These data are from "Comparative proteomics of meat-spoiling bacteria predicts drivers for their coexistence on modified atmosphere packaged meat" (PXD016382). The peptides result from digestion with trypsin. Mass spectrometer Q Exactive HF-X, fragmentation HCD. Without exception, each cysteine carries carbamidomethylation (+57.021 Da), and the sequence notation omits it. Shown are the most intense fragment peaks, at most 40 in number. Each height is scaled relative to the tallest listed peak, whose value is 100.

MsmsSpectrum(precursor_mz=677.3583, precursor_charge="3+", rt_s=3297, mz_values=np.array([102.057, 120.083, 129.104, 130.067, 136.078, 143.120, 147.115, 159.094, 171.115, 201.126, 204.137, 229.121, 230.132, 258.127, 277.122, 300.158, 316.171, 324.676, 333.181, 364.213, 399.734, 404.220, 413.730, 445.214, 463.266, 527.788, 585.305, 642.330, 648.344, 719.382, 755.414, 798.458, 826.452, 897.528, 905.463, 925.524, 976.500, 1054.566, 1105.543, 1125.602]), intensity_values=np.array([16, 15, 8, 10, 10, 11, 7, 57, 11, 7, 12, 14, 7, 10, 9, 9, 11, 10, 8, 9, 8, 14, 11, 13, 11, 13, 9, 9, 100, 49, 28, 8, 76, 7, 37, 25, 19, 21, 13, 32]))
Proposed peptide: ALREDGIAVEAWAPFAEGK
Confidence in the match: very strong, 99%
Mods: none; Elemental formula: C92H140N24O28; Monoisotopic mass: 2029.0269 Da; Bond coverage: 13 of 18; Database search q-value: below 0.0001; Source protein: Aldo/keto reductase (CKN69_04545, A0A5F0MG25); Position in protein: 171-189; Species: Carnobacterium divergens; Neutral mass: 2029.053 Da; Order taken from the database: A1-D5, P14-F15
Peak assignments:
* 147.115 = y1
* 204.137 = y2
* 333.181 = y3
* 404.220 = y4
* 648.344 = y6
* 324.676 = y6^2
* 719.382 = y7
* 905.463 = y8
* 976.500 = y9
* 1105.543 = y10
* 585.305 = b5
* 642.330 = b6
* 755.414 = b7
* 826.452 = b8
* 413.730 = b8^2
* 925.524 = b9
* 463.266 = b9^2
* 1054.566 = b10
* 527.788 = b10^2
* 1125.602 = b11
* 129.104 = y1-H2O
* 798.458 = a8
* 897.528 = a9
* 143.120 = int. GI-CO
* 171.115 = int. GI
* 201.126 = int. VE-CO
* 229.121 = int. VE
* 230.132 = int. AW-CO
* 258.127 = int. AW
* 300.158 = int. AVE
* 316.171 = int. APF
* 445.214 = int. PFAE
* 102.057 = E immonium
* 120.083 = F immonium
* 159.094 = W immonium